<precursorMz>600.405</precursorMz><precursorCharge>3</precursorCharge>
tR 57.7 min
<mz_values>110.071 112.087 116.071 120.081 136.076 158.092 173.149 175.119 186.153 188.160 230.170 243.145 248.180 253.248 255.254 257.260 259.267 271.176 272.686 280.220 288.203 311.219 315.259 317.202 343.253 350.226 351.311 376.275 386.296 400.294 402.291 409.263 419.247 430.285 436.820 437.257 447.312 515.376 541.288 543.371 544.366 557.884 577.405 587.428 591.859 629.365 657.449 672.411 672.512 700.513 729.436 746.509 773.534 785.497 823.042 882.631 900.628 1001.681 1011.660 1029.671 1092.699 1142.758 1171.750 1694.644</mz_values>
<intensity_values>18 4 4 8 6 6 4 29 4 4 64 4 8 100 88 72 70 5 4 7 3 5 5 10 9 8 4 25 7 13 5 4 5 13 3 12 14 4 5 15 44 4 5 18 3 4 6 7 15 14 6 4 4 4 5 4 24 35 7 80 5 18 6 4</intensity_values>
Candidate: (+229.16)-K(+229.16)IVTEILPAK(+229.16)
Posterior probability: 0.99
PTMs: a TMT 6/10/11-plex tag on the N-terminus, a TMT 6/10/11-plex tag on K1 and a TMT 6/10/11-plex tag on K10; Calculated monoisotopic mass: 1798.1900 Da; Observed mass: 1798.193 Da; Order not fixed by the main ion series: none
Matched peaks:
- 230.170: cleaved tag
- 272.686: y3(2+)
- 376.275: y1
- 400.294: b3(2+)
- 430.285: y2-NH3
- 447.312: y2
- 544.366: y3
- 587.428: b1
- 657.449: y4
- 672.512: a2
- 700.513: b2
- 900.628: b4
- 1001.681: a5
- 1011.660: b5-H2O
- 1029.671: b5
- 1142.758: b6

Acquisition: The biological source of the sample is Lathyrus oleraceus subsp. oleraceus. Experimental condition: material: seed protein isolate. The sample was digested using trypsin. Tandem mass spectra were obtained on Q Exactive.